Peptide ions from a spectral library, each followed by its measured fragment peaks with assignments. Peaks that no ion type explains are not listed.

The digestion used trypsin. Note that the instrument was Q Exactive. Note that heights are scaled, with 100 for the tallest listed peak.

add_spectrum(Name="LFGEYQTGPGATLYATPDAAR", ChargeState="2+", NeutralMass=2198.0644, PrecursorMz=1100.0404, mz_array=np.array([175.120, 292.129, 334.140, 447.225, 529.273, 630.324, 701.365, 864.426, 977.511, 1078.568, 1303.656, 1360.695, 1461.724, 1589.813]), intensity_array=np.array([10, 11, 13, 12, 62, 22, 36, 39, 14, 19, 89, 83, 100, 21]), ann=["y1", "internal YQ", "internal FGE", "b4", "y5", "y6", "y7", "y8", "y9", "y10", "y13", "y14", "y15", "y16"])
How sure: near certain, 99%

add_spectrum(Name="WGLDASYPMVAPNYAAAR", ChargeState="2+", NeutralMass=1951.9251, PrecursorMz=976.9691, mz_array=np.array([136.076, 159.093, 175.120, 244.108, 286.143, 357.179, 472.222, 762.393, 765.356, 775.339, 793.355, 833.428, 932.500, 1063.540, 1160.593, 1323.654, 1410.688, 1481.715, 1596.747]), intensity_array=np.array([1, 8, 3, 7, 1, 1, 7, 14, 2, 2, 2, 15, 5, 3, 100, 16, 15, 6, 4]), ann=["immonium Y", "immonium W", "y1", "b2", "internal GLD", "internal GLDA", "b4", "y7", "a7", "b7-H2O", "b7", "y8", "y9", "y10", "y11", "y12", "y13", "y14", "y15"])
How sure: near certain, 99%